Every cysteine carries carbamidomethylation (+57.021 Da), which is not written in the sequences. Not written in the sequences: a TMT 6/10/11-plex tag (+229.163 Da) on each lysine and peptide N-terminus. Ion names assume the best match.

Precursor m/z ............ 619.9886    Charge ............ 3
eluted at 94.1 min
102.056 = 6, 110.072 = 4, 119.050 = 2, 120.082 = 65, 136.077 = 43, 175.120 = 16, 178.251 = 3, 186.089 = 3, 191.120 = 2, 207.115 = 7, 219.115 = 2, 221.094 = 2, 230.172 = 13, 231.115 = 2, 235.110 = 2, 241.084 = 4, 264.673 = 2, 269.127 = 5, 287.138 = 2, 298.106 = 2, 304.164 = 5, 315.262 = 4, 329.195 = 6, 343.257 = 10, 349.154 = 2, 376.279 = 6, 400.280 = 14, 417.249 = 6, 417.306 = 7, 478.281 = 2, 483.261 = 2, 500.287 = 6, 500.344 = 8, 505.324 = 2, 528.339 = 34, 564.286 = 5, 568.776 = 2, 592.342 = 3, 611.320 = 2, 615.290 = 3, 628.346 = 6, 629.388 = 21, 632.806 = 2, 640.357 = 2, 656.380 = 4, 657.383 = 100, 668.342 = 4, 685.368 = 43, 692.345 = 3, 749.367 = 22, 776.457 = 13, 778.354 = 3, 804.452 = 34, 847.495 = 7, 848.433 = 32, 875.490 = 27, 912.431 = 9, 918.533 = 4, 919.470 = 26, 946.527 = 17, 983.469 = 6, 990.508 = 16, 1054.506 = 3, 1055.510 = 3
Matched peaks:
* 175.120 = y1+
* 304.164 = y2+
* 417.249 = y3+
* 564.286 = y4+
* 692.345 = y5+
* 749.367 = y6+
* 912.431 = y7+
* 983.469 = y8+
* 1054.506 = y9+
* 343.257 = b1+
* 400.280 = b2+
* 528.339 = b3+
* 657.383 = b4+
* 804.452 = b5+
* 875.490 = b6+
* 946.527 = b7+
* 287.138 = y2-NH3+
* 500.287 = y4-CH4SO+
* 628.346 = y5-CH4SO+
* 685.368 = y6-CH4SO+
* 848.433 = y7-CH4SO+
* 919.470 = y8-CH4SO+
* 990.508 = y9-CH4SO+
* 640.357 = b4-NH3+
* 315.262 = a1+
* 500.344 = a3+
* 629.388 = a4+
* 776.457 = a5+
* 847.495 = a6+
* 918.533 = a7+
* 186.089 = int GQ
* 191.120 = int FA-CO
* 207.115 = int AY-CO
* 219.115 = int FA
* 221.094 = int YG
* 235.110 = int AY
* 349.154 = int YGQ
* 102.056 = imm. E
* 120.082 = imm. F
* 136.077 = imm. Y
* 230.172 = cleaved tag
* 1055.510 = y9+ M+1
Rank 1: LGQEFAAYGQM[+15.9949]LER
Match probability: 99%
Also possible: none in contention
PTMs: oxidation on M11; Explained intensity: 90%; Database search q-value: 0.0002; Organism: Desulfitobacterium hafniense; Order not fixed by the main ion series: none

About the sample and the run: The sample was prepared from Desulfitobacterium hafniense DCB-2. Recorded for this sample: strain: DCB-2; material: cells; extract: OFF-Gel peptide fraction; fraction: 02. The peptides come from proteins digested with trypsin. The peptide ions were fragmented by HCD; the mass spectrometer was Orbitrap Fusion Lumos.